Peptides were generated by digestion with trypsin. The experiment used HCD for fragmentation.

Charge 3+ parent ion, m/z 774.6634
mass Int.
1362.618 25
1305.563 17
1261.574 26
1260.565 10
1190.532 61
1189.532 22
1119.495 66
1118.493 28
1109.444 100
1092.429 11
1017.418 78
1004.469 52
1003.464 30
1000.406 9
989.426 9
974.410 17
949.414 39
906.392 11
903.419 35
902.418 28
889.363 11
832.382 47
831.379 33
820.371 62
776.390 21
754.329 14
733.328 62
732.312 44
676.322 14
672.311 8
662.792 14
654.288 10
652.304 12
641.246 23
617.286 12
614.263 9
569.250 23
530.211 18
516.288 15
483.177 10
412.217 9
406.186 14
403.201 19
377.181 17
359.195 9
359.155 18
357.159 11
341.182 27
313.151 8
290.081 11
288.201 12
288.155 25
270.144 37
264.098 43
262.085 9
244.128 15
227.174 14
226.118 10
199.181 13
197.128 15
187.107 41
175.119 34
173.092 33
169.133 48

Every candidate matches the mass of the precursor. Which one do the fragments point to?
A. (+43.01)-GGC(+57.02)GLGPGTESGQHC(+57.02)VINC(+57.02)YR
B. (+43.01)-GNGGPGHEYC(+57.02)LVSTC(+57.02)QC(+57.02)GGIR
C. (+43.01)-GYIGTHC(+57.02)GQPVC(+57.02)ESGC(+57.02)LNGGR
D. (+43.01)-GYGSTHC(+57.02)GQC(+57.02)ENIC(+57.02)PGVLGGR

Candidate C. Matched ions (b and y): 1 for A, 3 for B, 13 for C and 3 for D.

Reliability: secure, 99%
Fragment annotation:
* 175.119 = y1
* 403.201 = y4
* 516.288 = y5
* 676.322 = y6
* 820.371 = y8
* 949.414 = y9
* 1109.444 = y10
* 1305.563 = y12
* 264.098 = b2
* 377.181 = b3
* 672.311 = b6
* 889.363 = b8
* 1017.418 = b9
* 989.426 = a9
* 357.159 = int(PVC(+57.02))
* 483.177 = int(HC(+57.02)GQ)